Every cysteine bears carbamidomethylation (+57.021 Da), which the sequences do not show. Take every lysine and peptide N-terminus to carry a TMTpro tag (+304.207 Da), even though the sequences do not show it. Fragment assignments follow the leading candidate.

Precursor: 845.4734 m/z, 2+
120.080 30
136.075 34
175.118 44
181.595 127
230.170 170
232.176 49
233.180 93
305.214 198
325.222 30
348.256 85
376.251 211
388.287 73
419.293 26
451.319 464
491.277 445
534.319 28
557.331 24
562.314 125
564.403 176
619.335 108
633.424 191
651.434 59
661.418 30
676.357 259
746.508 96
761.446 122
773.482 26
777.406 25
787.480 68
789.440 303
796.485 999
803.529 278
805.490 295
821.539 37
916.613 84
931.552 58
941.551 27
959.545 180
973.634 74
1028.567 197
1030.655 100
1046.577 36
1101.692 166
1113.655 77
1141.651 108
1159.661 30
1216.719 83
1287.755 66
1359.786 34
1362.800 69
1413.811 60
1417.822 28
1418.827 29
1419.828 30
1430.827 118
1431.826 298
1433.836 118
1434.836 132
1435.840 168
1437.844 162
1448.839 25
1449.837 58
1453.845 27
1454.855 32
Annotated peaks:
ion	m/z
y(1) +K	451.319
y(2) +I	564.403
b(1) +A	376.251
b(2) +D	491.277
b(3) +A	562.314
b(4) +G	619.335
b(5) +G	676.357
b(6) +L	789.440
b(8) +GI	959.545
y(3)-H3PO4	633.424
y(4)-H3PO4	746.508
y(5)-H3PO4	803.529
y(6)-H3PO4	916.613
y(7)-H3PO4	973.634
y(8)-H3PO4	1030.655
y(9)-H3PO4	1101.692
y(10)-H3PO4	1216.719
b(9)-H3PO4	1028.567
b(10)-H3PO4	1141.651
a(1)	348.256
a(3)	534.319
a(6)	761.446
a(8)	931.552
prec-H3PO4^2	796.485
tag ion	305.214
Sequences that fit:
1) ADAGGLGIS(ph)IK - high
PTMs: phosphorylation on S9
Monoisotopic mass: 1688.9359 Da
Bond coverage: 9 of 10
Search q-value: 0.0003
Source protein: Alpha-1-syntrophin (Snta1, Q61234)
Location: 87-97
Protein's organism: Mus musculus
Precursor neutral mass: 1688.932 Da
Residues whose order the peaks leave open: G7-I8

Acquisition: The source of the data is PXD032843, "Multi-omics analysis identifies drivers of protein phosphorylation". This one is from Mus musculus. The sample: strain: Collaborative Cross strains (mixed in multiplex); material: heart; treatment: fasted 6 hours; extract: Fe-NTA phosphopeptide enrichment; multiplexed samples: male and female mice of 58 Collaborative Cross strains plus pooled reference. Digestion of the proteins employed trypsin. Fragmented by HCD.